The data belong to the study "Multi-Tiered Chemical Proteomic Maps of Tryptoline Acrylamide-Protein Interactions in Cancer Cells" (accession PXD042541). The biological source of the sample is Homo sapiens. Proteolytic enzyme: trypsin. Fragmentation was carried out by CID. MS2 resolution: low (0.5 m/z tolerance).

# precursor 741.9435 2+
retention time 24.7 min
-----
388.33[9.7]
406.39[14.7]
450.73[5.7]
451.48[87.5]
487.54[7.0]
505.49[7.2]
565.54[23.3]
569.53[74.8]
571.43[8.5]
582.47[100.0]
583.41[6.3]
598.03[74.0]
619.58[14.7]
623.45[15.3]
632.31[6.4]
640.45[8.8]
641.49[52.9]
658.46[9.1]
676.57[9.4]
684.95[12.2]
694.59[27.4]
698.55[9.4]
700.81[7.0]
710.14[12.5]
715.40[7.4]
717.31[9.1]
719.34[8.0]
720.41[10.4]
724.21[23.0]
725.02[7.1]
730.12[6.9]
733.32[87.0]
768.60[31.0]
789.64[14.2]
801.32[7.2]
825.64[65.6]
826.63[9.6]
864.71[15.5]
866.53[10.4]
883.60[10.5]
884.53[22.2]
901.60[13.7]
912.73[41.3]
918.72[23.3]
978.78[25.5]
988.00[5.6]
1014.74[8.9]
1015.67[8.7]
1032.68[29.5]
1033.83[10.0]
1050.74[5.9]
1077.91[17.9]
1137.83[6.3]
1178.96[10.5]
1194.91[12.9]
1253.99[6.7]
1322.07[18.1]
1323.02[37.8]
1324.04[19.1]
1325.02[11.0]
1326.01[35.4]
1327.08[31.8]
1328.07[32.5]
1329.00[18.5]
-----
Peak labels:
- y1 +K(+304.21), 451.48
- y2 +N, 565.54
- y3 +E, 694.59
- y5 +GI, 864.71
- y6 +N, 978.78
- y7 +V, 1077.91
- b1 +(+304.21)-T, 406.39
- b2 +V, 505.49
- b3 +N, 619.58
- b4 +G, 676.57
- b5 +I, 789.64
- b6 +E, 918.72
- b7 +N, 1032.68
- b2-H2O, 487.54
- b4-H2O, 658.46
- b6-NH3, 901.60
- b7-H2O, 1014.74
- parent-H2O 2+, 733.32
- b7 isotope, 1033.83
Top hit: (+304.21)-TVNGIENK(+304.21)
Assignment confidence: 0.99
Not ruled out: none found
Formula: C52[13C]14H113N13[15N]4O20
Theoretical neutral mass: 1481.8699 Da
Precursor mass error: +1.7 ppm
Intensity explained: 32%
Backbone bonds with an ion: 7 of 7
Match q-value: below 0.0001
Protein's organism: Homo sapiens